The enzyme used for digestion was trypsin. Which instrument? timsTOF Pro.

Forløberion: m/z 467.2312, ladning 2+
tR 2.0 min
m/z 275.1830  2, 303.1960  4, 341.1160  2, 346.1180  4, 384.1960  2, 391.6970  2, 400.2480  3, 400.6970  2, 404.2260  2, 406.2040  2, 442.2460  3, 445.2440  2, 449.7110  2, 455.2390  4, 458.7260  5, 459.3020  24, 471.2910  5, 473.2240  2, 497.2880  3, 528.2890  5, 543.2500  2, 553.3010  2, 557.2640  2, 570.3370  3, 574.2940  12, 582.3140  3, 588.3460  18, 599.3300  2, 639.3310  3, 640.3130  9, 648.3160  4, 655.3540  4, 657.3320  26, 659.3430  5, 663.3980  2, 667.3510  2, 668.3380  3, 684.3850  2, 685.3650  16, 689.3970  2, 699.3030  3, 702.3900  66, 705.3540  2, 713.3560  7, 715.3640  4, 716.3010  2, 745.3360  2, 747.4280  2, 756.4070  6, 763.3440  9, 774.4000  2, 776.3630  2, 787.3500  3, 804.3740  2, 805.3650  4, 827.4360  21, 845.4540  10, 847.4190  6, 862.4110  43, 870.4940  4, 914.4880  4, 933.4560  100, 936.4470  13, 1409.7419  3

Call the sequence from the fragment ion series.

Precursor m/z 467.2312 at 2+ works out to 932.448 Da neutral mass.

The y ions, taken from the C-terminus, build up from water plus a proton (19.018):
y? 459.3020: +440.2842 = a stretch of undetermined residues
y? 588.3460: +129.0440 = E
y? 702.3900: +114.0440 = N
y? 862.4110: +160.0210 = C(+57.02)
From the end of the y ladder to the whole peptide (MH+): 71.04 = A

Here is the b series, read from the N-terminus and starting from a proton (1.007):
b? 346.1180: +345.1107 = a stretch of undetermined residues
b? 787.3500: +441.2320 = a stretch of undetermined residues
(MH+ - H2O) less the final b ion: 128.09 = K

b 787.3500 plus y 459.3020 differs from the neutral mass plus two protons by 312.19 = a gap consistent with R + R

Sequence with mass gaps: AC[Carbamidomethyl]NE(312.19 Da)K.

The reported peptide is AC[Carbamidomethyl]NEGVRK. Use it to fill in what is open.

312.19 Da is GVR, whose residues add up to 312.191.
Its calculated mass is 932.450 Da, and the precursor gives 932.448.

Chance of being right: 99%
Peak assignments:
b3 346.1180
y4 459.3020
y5-H2O 570.3370
y5 588.3460
y6-H2O 684.3850
y6-NH3 685.3650
y6 702.3900
b7 787.3500
y7 862.4110
prec 933.4560